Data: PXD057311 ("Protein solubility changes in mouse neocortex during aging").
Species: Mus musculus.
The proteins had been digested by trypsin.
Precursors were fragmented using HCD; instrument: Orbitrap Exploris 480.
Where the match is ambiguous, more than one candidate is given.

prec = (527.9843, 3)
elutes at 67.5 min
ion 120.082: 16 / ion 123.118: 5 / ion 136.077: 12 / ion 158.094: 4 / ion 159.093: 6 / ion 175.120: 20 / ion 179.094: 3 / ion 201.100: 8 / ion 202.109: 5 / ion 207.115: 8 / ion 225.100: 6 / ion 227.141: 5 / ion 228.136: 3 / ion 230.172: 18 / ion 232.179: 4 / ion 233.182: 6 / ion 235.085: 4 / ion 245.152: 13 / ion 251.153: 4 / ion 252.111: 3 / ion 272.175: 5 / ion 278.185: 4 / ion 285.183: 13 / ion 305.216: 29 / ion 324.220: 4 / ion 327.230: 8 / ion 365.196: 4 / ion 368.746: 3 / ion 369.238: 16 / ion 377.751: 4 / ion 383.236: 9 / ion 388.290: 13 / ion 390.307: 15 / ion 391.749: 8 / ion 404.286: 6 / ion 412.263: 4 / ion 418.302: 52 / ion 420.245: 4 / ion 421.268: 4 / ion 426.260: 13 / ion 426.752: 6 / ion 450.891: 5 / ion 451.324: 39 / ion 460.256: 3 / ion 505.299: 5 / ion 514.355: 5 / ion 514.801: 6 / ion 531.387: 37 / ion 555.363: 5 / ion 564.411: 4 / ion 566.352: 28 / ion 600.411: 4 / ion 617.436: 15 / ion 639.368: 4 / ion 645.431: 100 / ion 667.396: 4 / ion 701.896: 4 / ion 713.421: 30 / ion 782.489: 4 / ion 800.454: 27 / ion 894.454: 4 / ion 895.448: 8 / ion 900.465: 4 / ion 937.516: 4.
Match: [TMTpro]-ILNHSFDK[TMTpro]
Chance of being right: 99%
Modified residues: a TMTpro tag on the N-terminus and a TMTpro tag on K8 | Elemental formula: C60[13C]14H118N14[15N]4O19 | Mass error: +8.8 ppm | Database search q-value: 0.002 | Neutral mass: 1580.931 Da | Order not shown by the fragments: none
Fragment matches:
  645.431 b3
  418.302 b1
  451.324 y1
  531.387 b2
  713.421 y3
  305.216 cleaved tag
  566.352 y2
  800.454 y4
  120.082 F immonium
  617.436 a3
  390.307 a1
  426.260 b5-H2O^2+
  383.236 b4-NH3^2+
  391.749 b4^2+
  225.100 int. HS
  426.752 b5-NH3^2+
  365.196 int. LNH
  937.516 y5
  782.489 b4
  460.256 y5-H2O^2+
  228.136 int. LN
  252.111 int. NH